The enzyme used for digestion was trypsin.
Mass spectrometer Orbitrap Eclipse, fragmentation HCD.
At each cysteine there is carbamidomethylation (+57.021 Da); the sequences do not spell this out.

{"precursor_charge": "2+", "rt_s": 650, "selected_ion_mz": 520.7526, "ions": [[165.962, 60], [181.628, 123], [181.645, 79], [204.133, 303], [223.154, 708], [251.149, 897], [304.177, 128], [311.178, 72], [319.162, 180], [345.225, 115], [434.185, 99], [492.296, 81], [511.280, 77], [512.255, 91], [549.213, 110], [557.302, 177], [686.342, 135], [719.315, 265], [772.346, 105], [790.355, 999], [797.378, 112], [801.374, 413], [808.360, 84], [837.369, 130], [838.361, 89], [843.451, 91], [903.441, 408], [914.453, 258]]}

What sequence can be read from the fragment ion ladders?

Precursor m/z 520.7526, charge 2+, neutral mass 1039.491 Da.

From the C-terminus, the y series, with water plus one proton (19.018) as its origin:
y2 204.133: +185.115 = maybe G + K; order not shown
y3 319.162: +115.029 = D
y4 434.185: +115.023 = D
y5 549.213: +115.028 = D
y7 719.315: +170.102 = maybe A + V, or G + L/I; order not shown
y8 790.355: +71.040 = A
y9 903.441: +113.086 = L/I
Beyond the last y ion, up to the whole peptide (MH+): 137.06 = H

b series from the N-terminal end, starting value H+ (1.007):
b2 251.149: +250.142 = maybe H + L/I; order not shown
b? 492.296: +241.147 = maybe L/I + Q; order not shown
b? 837.369: +345.073 = an unresolved gap
From the final b ion to the full peptide (MH+, water subtracted): 185.12 = maybe G + K; order not shown

Partial sequence: HLA(170.102 Da)DDD(185.115 Da). L = Leu or Ile.

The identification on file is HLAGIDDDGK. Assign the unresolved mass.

170.102 = GI (calculated 170.106)
185.115 = GK (calculated 185.116)
Its calculated mass is 1039.493 Da, and the precursor gives 1039.491.

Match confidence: 0.99
Fragment assignments:
ion	m/z
y2+	204.133
a2+	223.154
b2+	251.149
b3-H2O+	304.177
y3+	319.162
y4+	434.185
b5+	492.296
y5+	549.213
y7+	719.315
y8-H2O+	772.346
y8+	790.355
b8+	837.369
y9+	903.441